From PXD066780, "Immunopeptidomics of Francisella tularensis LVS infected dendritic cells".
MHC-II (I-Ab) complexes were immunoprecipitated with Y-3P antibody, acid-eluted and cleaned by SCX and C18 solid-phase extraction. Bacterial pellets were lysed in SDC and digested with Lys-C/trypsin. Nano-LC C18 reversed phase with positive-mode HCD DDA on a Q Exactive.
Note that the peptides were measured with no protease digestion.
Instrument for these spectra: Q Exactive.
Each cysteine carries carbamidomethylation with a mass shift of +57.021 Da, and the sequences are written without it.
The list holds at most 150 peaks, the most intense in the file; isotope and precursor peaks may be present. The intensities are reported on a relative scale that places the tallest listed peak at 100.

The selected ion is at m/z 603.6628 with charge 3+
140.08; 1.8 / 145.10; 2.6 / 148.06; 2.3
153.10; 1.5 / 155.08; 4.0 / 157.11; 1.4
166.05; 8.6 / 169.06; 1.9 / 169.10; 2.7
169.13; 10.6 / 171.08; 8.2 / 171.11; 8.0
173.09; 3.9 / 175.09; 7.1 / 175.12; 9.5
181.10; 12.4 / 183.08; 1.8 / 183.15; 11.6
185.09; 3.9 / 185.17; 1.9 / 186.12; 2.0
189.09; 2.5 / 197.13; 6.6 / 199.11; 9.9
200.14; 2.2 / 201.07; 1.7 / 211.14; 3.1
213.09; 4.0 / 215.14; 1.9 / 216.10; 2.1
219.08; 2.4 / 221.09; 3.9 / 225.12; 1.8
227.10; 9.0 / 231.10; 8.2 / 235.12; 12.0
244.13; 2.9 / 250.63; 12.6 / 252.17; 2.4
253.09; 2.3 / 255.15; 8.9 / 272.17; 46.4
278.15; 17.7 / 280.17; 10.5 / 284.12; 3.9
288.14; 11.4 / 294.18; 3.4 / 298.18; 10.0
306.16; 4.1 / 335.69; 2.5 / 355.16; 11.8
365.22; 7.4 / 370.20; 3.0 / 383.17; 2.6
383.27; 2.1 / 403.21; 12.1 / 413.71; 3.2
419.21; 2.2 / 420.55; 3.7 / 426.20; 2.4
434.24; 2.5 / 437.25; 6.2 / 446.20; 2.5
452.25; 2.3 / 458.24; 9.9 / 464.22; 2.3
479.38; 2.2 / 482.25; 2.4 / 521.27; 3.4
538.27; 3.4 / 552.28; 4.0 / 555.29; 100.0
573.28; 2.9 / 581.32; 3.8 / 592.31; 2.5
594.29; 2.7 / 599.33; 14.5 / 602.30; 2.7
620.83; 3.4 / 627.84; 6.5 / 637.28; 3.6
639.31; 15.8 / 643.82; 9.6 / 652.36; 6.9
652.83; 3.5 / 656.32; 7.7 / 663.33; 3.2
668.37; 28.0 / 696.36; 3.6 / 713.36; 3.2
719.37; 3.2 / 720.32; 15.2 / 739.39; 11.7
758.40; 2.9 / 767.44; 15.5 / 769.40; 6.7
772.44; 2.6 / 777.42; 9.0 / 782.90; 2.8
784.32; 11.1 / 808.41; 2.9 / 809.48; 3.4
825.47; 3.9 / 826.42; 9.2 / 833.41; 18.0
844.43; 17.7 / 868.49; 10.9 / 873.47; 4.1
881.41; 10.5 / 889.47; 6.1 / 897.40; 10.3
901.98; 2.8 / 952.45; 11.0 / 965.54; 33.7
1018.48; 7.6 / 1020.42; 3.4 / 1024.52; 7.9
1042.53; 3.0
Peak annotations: [(175.12, "y1"), (272.17, "y2"), (458.24, "y4"), (555.29, "y5"), (278.15, "y5++"), (668.37, "y6"), (767.44, "y7"), (868.49, "y8"), (965.54, "y9"), (235.12, "b2"), (306.16, "b3"), (403.21, "b4"), (250.63, "b5++"), (599.33, "b6"), (335.69, "b7++"), (844.43, "b9"), (1042.53, "b11"), (769.40, "b16++"), (157.11, "y1-H2O"), (255.15, "y2-NH3"), (538.27, "y5-NH3"), (288.14, "b3-H2O"), (482.25, "b5-H2O"), (581.32, "b6-H2O"), (652.36, "b7-H2O"), (739.39, "b8-H2O"), (370.20, "b8-H2O++"), (826.42, "b9-H2O"), (413.71, "b9-H2O++"), (1024.52, "b11-H2O"), (155.08, "PG internal"), (169.10, "PA internal"), (169.13, "PV-CO internal"), (171.11, "VA internal"), (181.10, "PT-H2O internal"), (183.15, "IP-CO internal"), (185.09, "SP internal"), (197.13, "PV internal"), (199.11, "PT internal"), (211.14, "IP internal"), (227.10, "EP internal"), (280.17, "PTV-H2O internal"), (284.12, "PGE internal"), (294.18, "PPV internal"), (298.18, "PTV internal"), (365.22, "APPV internal"), (452.25, "PPVAS internal")]
Likeliest peptide: HPAPPVASSPTVIPGEPR
Assignment confidence: 0.99
Modifications: none | Share of listed intensity explained: 62% | Bond coverage: 14 of 17